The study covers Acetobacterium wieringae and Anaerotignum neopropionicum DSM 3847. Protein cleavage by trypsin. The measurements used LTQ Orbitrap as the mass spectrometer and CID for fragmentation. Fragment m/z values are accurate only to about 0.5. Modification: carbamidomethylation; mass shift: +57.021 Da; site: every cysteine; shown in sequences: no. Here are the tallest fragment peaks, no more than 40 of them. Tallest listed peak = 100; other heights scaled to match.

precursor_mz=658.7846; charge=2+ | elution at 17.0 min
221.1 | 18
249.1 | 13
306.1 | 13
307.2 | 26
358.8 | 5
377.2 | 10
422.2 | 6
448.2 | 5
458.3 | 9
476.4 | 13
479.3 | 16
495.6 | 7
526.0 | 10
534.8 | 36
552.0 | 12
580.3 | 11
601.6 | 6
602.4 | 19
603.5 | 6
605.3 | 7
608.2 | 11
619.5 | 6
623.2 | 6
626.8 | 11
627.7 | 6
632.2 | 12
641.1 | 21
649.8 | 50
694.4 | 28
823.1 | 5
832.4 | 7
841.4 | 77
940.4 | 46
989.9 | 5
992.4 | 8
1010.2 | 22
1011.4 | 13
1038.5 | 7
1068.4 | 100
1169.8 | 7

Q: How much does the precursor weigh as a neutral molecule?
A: Taking the proton mass 1.00728 off the m/z and then multiplying by 2 gives 1315.555 Da.

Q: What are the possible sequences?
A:
* TFGAVM(+15.99)NTGDCK [confident, 99%]

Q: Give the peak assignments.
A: 307.2 y2, 422.2 y3, 479.3 y4, 580.3 y5, 694.4 y6, 841.4 y7, 940.4 y8, 1068.4 y10, 534.8 y10²⁺, 608.2 y11²⁺, 249.1 b2, 306.1 b3, 377.2 b4, 476.4 b5, 623.2 b6, 1010.2 b10, 526.0 y10-H2O²⁺, 458.3 b5-H2O, 605.3 b6-H2O, 992.4 b10-H2O, 221.1 a2, 448.2 a5, 649.8 precursor-H2O²⁺